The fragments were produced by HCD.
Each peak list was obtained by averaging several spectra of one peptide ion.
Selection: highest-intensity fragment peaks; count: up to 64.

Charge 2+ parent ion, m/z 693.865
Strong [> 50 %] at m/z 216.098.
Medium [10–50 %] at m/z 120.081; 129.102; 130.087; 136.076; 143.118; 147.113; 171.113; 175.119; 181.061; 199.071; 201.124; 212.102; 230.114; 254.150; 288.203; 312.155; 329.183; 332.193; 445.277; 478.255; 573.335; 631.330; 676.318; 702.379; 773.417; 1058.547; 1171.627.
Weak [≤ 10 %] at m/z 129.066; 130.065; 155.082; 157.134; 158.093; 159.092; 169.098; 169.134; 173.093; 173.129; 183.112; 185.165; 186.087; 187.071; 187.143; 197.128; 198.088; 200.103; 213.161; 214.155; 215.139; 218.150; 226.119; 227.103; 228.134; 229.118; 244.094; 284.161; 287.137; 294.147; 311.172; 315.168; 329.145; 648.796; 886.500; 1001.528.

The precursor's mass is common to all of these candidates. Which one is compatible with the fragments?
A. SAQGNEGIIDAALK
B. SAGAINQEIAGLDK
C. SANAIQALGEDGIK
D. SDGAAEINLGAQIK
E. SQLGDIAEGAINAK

Answer: E
Count of matched b and y ions: 2 for A, 4 for B, 1 for C, 1 for D and 13 for E.

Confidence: 0.99
Peaks accounted for: 147.113 = y1 +K; 218.150 = y2 +A; 332.193 = y3 +N; 445.277 = y4 +I; 573.335 = y6 +GA; 702.379 = y7 +E; 773.417 = y8 +A; 886.500 = y9 +I; 1001.528 = y10 +D; 1058.547 = y11 +G; 1171.627 = y12 +L; 216.098 = b2 +SQ; 329.183 = b3 +L; 129.102 = y1-H2O; 130.087 = y1-NH3; 201.124 = y2-NH3; 315.168 = y3-NH3; 198.088 = b2-H2O; 199.071 = b2-NH3; 311.172 = b3-H2O; 312.155 = b3-NH3; 129.066 = internal GA; 143.118 = internal LG-CO; 158.093 = internal NA-CO; 171.113 = internal LG; 186.087 = internal NA; 187.071 = internal EG; 228.134 = internal IN; 229.118 = internal DI; 329.145 = internal AEGA